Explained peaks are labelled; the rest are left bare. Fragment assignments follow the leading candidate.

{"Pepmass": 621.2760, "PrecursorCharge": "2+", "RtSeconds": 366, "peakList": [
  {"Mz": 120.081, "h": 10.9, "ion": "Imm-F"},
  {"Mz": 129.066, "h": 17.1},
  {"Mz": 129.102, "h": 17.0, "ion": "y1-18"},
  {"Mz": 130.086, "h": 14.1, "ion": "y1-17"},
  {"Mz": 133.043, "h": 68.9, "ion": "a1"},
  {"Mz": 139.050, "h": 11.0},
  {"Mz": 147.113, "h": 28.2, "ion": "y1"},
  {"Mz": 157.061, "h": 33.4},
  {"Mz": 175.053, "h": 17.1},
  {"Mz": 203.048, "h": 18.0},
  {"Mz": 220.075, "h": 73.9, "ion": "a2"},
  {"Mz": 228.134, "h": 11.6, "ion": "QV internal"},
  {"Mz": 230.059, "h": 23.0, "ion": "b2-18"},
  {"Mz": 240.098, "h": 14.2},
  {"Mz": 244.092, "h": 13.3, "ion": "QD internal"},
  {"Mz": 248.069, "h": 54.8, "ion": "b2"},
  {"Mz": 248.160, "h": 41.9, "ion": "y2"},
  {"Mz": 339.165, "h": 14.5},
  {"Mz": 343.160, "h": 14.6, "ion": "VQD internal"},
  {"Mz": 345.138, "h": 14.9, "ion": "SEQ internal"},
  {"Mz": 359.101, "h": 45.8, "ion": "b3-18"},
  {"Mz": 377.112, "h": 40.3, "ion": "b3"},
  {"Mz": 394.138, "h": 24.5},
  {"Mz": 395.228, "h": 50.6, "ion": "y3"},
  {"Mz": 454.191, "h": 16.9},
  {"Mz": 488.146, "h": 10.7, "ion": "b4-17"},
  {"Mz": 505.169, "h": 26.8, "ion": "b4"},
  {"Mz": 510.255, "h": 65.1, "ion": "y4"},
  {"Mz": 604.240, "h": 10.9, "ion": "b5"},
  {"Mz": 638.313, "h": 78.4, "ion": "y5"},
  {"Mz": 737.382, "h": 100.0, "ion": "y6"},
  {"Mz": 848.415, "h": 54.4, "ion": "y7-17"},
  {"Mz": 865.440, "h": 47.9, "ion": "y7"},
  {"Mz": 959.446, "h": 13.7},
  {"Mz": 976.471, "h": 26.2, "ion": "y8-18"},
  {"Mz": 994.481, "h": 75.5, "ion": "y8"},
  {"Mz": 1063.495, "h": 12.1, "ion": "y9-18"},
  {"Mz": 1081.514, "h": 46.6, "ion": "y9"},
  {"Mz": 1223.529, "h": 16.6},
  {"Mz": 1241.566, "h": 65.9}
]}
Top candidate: C[Carbamidomethyl]SEQVQDFTK (confidence 0.99)
Molecular formula: C51H80N14O20S
Precursor error: -1.6 ppm
Matched intensity: 80%
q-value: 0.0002
Precursor neutral mass: 1240.537 Da

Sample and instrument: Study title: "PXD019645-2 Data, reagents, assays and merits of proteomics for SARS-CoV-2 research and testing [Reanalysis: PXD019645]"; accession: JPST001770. The proteins had been digested by trypsin. MS instrument: Orbitrap Fusion Lumos.